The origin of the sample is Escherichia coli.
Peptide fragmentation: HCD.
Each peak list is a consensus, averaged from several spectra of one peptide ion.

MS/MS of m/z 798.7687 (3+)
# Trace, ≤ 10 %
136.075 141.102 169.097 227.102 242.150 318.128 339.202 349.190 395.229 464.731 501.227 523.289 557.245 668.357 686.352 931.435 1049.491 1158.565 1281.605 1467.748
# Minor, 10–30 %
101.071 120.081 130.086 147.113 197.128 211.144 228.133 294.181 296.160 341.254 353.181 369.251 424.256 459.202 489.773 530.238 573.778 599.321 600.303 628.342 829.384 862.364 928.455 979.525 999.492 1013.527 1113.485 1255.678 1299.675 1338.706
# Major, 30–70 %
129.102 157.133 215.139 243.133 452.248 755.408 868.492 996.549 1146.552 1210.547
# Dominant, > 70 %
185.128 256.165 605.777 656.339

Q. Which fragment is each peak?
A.
mz,ion
185.128,b2
256.165,b3
656.339,y6
755.408,y7
157.133,a2
129.102,y1-H2O
868.492,y8
452.248,y4
996.549,y9
215.139,int. IT
120.081,immonium F
341.254,a4
147.113,y1
979.525,y9-NH3
294.181,y2
1013.527,y19 2+
489.773,y9-H2O 2+
130.086,y1-NH3
101.071,immonium Q
197.128,int. IT-H2O
369.251,b4
1299.675,b13
228.133,int. VQ
1338.706,y13
395.229,y3
1467.748,y14
242.150,int. QL
668.357,b7-H2O
318.128,int. TES

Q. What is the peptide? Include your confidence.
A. LAAITESLKEGDAVQLVGFGTFK
Confidence: secure, 99%